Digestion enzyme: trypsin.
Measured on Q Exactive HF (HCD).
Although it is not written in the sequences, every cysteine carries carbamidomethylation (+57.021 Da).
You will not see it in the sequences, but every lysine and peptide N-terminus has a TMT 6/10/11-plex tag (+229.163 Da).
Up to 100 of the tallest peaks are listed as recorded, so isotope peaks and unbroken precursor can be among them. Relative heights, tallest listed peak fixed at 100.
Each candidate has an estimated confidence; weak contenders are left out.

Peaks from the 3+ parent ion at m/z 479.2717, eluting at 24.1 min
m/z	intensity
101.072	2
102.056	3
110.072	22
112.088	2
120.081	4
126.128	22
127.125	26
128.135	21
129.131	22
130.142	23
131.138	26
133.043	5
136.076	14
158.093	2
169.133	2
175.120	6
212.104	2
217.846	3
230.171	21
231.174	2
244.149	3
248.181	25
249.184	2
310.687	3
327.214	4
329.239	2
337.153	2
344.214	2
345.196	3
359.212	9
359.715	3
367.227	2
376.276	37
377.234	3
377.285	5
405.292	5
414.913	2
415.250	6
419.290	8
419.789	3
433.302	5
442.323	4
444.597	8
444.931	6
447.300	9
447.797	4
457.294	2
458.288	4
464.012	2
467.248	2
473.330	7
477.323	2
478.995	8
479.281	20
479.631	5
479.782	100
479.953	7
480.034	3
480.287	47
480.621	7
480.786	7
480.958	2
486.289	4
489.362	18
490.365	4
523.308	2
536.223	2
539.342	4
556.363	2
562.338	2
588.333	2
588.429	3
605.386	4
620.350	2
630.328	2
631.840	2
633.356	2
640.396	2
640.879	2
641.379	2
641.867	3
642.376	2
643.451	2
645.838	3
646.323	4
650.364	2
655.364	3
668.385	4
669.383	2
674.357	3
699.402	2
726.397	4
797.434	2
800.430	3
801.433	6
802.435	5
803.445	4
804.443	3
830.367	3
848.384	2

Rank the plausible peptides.
ANACN(deam)SVIK, probability 98%

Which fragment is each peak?
376.276 y1, 127.125 tag reporter, 131.138 tag reporter, 130.142 tag reporter, 129.131 tag reporter, 126.128 tag reporter, 230.171 intact tag, 128.135 tag reporter, 489.362 y2, 415.250 b2, 133.043 imm C(cam), 490.365 y2 M+1, 458.288 a3, 486.289 b3, 646.323 b4, 588.429 y3, 830.367 b6-H2O, 848.384 b6, 467.248 y6-NH3^2+, 231.174 intact tag M+1

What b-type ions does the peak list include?
b2, b3, b4 and b6.

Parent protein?
Sarcoplasmic/endoplasmic reticulum calcium ATPase 2 (Atp2a2, P11507), residues 468 to 476 (shared; other genes: 1).